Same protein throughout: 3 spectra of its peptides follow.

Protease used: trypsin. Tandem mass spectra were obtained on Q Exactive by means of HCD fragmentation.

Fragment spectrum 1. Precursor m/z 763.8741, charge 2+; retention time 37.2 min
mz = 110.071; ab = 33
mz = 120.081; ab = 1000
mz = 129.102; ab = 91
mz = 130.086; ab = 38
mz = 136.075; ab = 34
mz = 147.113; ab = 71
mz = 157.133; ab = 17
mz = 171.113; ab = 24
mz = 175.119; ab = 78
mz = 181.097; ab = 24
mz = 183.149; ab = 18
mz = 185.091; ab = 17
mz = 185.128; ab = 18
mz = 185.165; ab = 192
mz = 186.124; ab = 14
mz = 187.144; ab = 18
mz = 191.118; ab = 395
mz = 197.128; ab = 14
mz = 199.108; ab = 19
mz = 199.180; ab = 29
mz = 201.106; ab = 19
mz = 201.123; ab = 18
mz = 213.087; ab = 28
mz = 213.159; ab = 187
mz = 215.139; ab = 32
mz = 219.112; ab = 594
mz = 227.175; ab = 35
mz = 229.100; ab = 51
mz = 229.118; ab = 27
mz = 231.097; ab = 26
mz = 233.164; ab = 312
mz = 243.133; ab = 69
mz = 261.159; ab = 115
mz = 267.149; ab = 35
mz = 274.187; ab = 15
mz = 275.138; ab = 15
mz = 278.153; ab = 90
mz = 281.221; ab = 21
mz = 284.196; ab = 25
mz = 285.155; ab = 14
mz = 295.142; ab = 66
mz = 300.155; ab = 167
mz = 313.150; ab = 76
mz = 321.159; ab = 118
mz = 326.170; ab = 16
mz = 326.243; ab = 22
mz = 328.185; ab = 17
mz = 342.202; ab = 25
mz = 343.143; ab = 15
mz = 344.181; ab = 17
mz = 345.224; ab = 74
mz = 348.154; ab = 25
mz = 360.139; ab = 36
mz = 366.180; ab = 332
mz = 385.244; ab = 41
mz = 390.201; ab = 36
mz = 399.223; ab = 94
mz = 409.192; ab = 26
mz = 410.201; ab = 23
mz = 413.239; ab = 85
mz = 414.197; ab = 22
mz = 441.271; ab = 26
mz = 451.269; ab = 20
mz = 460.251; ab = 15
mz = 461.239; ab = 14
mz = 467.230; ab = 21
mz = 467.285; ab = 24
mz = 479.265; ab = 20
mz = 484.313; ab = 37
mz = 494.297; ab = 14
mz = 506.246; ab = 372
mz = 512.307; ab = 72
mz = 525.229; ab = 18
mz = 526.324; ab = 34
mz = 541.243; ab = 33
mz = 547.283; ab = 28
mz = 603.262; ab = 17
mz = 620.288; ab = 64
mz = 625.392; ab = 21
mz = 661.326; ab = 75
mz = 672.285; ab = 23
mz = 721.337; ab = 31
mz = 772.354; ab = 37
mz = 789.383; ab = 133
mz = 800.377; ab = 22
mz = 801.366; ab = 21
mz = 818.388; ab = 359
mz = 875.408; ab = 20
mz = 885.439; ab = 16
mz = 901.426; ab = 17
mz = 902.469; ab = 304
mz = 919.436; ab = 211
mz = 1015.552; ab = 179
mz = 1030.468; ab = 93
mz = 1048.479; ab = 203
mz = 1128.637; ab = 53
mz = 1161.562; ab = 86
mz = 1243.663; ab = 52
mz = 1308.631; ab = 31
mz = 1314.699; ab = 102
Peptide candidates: {"AFFIETPTNPMMK": "99%"}
Peaks accounted for:
| m/z | ion |
|---|---|
| 147.113 | y1 |
| 278.153 | y2 |
| 409.192 | y3 |
| 506.246 | y4 |
| 620.288 | y5 |
| 721.337 | y6 |
| 818.388 | y7 |
| 919.436 | y8 |
| 1048.479 | y9 |
| 1161.562 | y10 |
| 1308.631 | y11 |
| 219.112 | b2 |
| 366.180 | b3 |
| 479.265 | b4 |
| 129.102 | y1-18 |
| 130.086 | y1-17 |
| 603.262 | y5-17 |
| 800.377 | y7-18 |
| 801.366 | y7-17 |
| 901.426 | y8-18 |
| 1030.468 | y9-18 |
| 191.118 | a2 |
| 451.269 | a4 |
| 171.113 | internal TP-28 |
| 181.097 | internal TP-18 |
| 199.108 | internal TP |
| 201.106 | internal PM-28 |
| 213.087 | internal ET-18 |
| 215.139 | internal IE-28 |
| 229.100 | internal PM |
| 231.097 | internal ET |
| 233.164 | internal FI-28 |
| 243.133 | internal IE |
| 261.159 | internal FI |
| 267.149 | internal FF-28 |
| 295.142 | internal FF |
| 300.155 | internal TPT |
| 313.150 | internal PTN |
| 326.170 | internal IET-18 |
| 343.143 | internal NPM |
| 344.181 | internal IET |
| 360.139 | internal PMM |
| 390.201 | internal FIE |
| 410.201 | internal PTNP |
| 414.197 | internal TPTN |
| 541.243 | internal PTNPM |
| 672.285 | internal PTNPMM |
| 120.081 | imm(F) |

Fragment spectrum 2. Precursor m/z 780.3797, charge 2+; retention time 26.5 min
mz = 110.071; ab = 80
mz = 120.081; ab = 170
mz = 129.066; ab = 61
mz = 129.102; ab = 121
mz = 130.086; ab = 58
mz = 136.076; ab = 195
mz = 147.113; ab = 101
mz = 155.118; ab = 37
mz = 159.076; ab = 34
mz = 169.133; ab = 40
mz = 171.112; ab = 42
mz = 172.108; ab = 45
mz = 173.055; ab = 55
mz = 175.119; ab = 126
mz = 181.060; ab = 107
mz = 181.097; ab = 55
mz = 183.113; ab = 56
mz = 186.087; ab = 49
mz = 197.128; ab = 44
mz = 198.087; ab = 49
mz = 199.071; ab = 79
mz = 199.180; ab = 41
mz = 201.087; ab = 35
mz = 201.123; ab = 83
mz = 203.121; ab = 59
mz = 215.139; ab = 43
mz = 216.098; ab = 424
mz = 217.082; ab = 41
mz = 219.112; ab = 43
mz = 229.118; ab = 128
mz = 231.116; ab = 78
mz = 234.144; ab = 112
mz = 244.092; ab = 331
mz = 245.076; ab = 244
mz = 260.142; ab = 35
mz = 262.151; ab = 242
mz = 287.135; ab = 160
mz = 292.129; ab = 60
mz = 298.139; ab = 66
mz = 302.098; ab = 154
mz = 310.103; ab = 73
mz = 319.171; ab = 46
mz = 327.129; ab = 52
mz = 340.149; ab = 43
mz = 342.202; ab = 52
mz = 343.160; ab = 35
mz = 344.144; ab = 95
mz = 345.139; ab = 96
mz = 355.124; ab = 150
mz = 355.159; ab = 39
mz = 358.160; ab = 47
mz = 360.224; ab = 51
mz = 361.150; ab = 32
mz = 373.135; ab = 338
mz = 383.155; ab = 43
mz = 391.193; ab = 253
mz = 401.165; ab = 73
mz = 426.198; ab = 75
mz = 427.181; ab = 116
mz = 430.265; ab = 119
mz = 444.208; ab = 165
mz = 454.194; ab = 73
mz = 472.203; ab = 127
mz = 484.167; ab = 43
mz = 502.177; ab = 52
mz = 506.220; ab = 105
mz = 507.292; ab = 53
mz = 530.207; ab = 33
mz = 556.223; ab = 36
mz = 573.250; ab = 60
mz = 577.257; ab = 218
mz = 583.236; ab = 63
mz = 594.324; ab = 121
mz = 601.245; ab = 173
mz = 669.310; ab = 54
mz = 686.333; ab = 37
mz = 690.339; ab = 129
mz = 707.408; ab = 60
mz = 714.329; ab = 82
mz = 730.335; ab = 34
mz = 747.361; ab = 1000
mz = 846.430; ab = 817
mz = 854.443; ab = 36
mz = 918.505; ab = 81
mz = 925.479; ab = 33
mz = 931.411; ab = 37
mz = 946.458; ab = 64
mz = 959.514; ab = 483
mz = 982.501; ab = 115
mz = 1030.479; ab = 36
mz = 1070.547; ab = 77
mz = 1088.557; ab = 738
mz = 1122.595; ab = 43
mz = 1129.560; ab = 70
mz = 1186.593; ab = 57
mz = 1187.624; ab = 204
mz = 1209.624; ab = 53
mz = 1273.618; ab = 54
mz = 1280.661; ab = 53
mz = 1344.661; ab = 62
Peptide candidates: {"SQASGFGAM[Oxidation]ISFNVK": "99%"}
Peaks accounted for:
| m/z | ion |
|---|---|
| 147.113 | y1 |
| 360.224 | y3 |
| 507.292 | y4 |
| 594.324 | y5 |
| 707.408 | y6 |
| 854.443 | y7 |
| 925.479 | y8 |
| 982.501 | y9 |
| 1129.560 | y10 |
| 1186.593 | y11 |
| 1273.618 | y12 |
| 1344.661 | y13 |
| 216.098 | b2 |
| 287.135 | b3 |
| 129.102 | y1-18 |
| 130.086 | y1-17 |
| 918.505 | y9-64 |
| 1122.595 | y11-64 |
| 1209.624 | y12-64 |
| 1280.661 | y13-64 |
| 198.087 | b2-18 |
| 199.071 | b2-17 |
| 120.081 | imm(F) |

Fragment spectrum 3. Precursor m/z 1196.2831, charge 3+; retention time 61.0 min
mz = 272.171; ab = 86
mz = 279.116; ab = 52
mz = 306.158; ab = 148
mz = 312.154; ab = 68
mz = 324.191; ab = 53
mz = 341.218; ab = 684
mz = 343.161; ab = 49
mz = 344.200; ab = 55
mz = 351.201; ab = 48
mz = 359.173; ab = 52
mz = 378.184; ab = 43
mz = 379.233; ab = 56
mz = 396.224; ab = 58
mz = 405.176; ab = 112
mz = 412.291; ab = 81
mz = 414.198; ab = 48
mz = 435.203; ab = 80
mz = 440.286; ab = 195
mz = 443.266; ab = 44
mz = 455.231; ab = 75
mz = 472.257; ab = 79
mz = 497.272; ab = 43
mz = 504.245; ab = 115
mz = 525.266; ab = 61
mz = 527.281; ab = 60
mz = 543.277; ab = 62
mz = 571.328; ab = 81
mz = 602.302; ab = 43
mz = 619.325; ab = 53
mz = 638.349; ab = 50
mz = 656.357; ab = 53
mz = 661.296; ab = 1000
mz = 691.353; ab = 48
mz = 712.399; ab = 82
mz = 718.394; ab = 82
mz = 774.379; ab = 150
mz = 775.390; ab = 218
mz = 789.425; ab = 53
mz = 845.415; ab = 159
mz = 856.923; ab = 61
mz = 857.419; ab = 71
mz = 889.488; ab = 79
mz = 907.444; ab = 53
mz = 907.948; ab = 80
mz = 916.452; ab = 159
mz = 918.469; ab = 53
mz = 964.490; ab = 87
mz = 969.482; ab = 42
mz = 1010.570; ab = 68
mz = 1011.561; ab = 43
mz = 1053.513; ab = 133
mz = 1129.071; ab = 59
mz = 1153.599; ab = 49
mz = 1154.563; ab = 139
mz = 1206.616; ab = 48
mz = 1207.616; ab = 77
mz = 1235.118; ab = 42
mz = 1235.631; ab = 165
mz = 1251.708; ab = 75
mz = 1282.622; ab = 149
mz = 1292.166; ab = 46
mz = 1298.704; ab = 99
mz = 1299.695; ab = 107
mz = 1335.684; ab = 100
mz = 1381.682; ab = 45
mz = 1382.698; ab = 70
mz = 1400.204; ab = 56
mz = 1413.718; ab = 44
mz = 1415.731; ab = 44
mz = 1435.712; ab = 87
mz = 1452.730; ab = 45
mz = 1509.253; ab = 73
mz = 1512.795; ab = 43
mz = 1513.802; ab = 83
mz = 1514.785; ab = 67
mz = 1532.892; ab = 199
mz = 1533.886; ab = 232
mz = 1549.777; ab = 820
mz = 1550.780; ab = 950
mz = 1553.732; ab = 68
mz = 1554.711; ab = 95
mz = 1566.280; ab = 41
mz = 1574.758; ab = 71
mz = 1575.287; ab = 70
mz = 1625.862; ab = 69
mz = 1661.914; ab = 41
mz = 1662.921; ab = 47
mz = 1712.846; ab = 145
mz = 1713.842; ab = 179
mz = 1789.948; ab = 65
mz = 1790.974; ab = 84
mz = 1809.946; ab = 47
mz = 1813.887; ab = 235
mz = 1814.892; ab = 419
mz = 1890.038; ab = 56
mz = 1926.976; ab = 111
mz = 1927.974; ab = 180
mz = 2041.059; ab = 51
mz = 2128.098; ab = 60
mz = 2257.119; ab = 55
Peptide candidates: {"VQLVMFAESLGGVESLITYPAVQTHAAIPEEMR": "99%"}
Peaks accounted for:
| m/z | ion |
|---|---|
| 306.158 | y2 |
| 435.203 | y3 |
| 661.296 | y5 |
| 774.379 | y6 |
| 845.415 | y7 |
| 916.452 | y8 |
| 1053.513 | y9 |
| 1154.563 | y10 |
| 1282.622 | y11 |
| 1381.682 | y12 |
| 691.353 | y12^2+ |
| 1452.730 | y13 |
| 1549.777 | y14 |
| 775.390 | y14^2+ |
| 1712.846 | y15 |
| 856.923 | y15^2+ |
| 1813.887 | y16 |
| 907.444 | y16^2+ |
| 1926.976 | y17 |
| 1206.616 | y22^2+ |
| 1235.118 | y23^2+ |
| 341.218 | b3 |
| 440.286 | b4 |
| 571.328 | b5 |
| 718.394 | b6 |
| 789.425 | b7 |
| 918.469 | b8 |
| 1435.712 | y13-17 |
| 324.191 | b3-17 |
| 412.291 | a4 |
| 279.116 | internal MF |
| 343.161 | internal GGVE |
| 344.200 | internal LVM |
| 378.184 | internal VMF |
| 396.224 | internal PAVQ |
| 472.257 | internal QLVM |
| 497.272 | internal PAVQT |
| 857.419 | y15^2+ isotope |
| 907.948 | y16^2+ isotope |
| 1550.780 | y14 isotope |
| 1713.842 | y15 isotope |
| 1814.892 | y16 isotope |
| 1927.974 | y17 isotope |

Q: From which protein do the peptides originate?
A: Cys/Met metabolism pyridoxal-phosphate-dependent protein (Cthe_2799, A3DJ69, Acetivibrio thermocellus).

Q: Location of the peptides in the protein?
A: AFFIETPTNPMMK (146-158), SQASGFGAMISFNVK (297-311), VQLVMFAESLGGVESLITYPAVQTHAAIPEEMR (323-355).

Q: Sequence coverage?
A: 61 of 386 residues, which is 16%.